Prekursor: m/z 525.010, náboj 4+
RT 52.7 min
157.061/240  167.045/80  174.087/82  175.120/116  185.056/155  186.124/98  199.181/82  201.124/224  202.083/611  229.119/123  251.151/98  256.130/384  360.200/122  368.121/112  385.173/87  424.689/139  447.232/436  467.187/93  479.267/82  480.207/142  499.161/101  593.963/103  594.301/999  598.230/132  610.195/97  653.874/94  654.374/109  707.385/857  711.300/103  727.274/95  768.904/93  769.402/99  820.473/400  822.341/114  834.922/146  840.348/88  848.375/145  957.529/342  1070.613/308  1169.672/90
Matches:
1) SNVEMDDHVIHLLFSANR, probability 99%
PTMs: none
Monoisotopic mass: 2096.0109 Da
Intensity explained: 72%
Bonds covered: 12 of 17
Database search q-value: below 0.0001
Order taken from the database: S1-N2, V3-M5, A16-N17
Labelled peaks:
594.30 y5
707.39 y6
202.08 b2
447.23 y4
820.47 y7
957.53 y8
1070.61 y9
201.12 VE-CO internal
185.06 b2-NH3
229.12 VE internal
360.20 y3
175.12 y1
368.12 DDH internal
654.37 y11^2 iso1
499.16 MDDH internal
769.40 y13^2 iso1
251.15 IH internal
653.87 y11^2
467.19 DDHV internal
768.90 y13^2
1169.67 y10
479.27 y8^2
174.09 a2

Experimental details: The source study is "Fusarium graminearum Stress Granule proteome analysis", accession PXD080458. Species: Fusarium graminearum. Recorded for this sample: extract: stress granule-enriched fraction. Protease: trypsin. Instrument for these spectra: Q Exactive.